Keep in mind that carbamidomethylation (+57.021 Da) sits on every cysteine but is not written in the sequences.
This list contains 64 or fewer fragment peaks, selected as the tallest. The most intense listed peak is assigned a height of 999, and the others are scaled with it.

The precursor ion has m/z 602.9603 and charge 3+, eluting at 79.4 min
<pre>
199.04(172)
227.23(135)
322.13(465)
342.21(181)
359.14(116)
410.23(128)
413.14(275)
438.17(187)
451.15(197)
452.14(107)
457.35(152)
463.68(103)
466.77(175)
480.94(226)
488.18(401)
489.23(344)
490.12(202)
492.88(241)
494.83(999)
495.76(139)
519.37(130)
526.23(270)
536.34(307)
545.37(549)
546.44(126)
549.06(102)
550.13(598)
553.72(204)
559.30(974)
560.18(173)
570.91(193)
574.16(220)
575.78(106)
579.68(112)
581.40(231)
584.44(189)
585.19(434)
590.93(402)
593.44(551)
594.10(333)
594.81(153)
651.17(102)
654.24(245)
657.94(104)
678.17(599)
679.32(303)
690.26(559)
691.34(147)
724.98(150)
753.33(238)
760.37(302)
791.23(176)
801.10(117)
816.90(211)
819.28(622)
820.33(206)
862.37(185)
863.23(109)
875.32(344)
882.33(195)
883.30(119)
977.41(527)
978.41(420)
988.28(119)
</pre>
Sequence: FRPVMDEIESDEALR (0.99)
Modified residues: none
Molecular formula: C77H123N21O27S
Theoretical neutral mass: 1805.8618 Da
Precursor mass error: -1.5 ppm
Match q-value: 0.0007
Observed mass: 1805.859 Da
Fragment assignments:
359.14: y3
488.18: y4
690.26: y6
819.28: y7
410.23: y7++
466.77: y8++
654.24: y11++
875.32: b7
438.17: b7++
988.28: b8
494.83: b8++
559.30: b9++
724.98: b12++
760.37: b13++
816.90: b14++
342.21: y3-NH3
691.34: y6 M+1
820.33: y7 M+1

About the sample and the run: The sample analysed here came from Pieris rapae rapae. Conditions of this sample: health: wild-caught adult male. The peptides result from digestion with trypsin. Fragmentation was carried out by CID, with Orbitrap Fusion Lumos as the instrument. Fragment m/z values are accurate only to about 0.5.